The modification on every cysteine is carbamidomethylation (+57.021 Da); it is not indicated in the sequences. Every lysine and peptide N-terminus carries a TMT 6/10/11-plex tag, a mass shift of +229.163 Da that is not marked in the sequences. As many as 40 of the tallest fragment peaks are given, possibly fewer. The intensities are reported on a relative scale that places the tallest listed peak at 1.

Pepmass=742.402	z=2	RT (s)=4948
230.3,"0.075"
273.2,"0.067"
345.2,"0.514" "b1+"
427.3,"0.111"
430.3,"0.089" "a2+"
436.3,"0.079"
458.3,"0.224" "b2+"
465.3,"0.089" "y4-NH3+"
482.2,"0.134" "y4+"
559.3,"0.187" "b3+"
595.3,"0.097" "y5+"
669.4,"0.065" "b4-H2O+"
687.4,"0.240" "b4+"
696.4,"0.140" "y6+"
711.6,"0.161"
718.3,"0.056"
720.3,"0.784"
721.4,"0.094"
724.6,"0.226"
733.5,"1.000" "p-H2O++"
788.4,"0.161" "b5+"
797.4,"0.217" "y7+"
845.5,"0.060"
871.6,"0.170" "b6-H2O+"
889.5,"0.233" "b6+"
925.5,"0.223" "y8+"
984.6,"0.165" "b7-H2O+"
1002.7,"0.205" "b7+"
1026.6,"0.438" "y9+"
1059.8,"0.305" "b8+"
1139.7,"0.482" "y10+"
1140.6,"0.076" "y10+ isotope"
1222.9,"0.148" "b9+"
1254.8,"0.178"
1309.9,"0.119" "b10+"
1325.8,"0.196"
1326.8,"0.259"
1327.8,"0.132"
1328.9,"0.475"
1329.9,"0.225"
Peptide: DLTQTTLGYSR (confidence 99%)
Mods: only the fixed ones | Molecular formula: C61[13C]4H107N16[15N]O22 | Theoretical neutral mass: 1482.7881 Da | Share of listed intensity explained: 64% | Backbone bonds with an ion: 10 of 10 | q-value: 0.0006 | Protein match: Pyruvate, phosphate dikinase (PPDK, A0SNX6) | Location: 765-775 | Protein's organism: Paratrimastix pyriformis | Peptide ends: one end was not made by the enzyme

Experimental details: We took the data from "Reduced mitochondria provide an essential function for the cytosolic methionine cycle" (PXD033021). organism=Paratrimastix pyriformis. Experimental condition: material: cells; tmt channels: differential centrifugation subcellular fractions (LOPIT). For digestion, trypsin was used. Instrument: Orbitrap Fusion, CID. Fragment masses are of low resolution, good to about 0.5 m/z.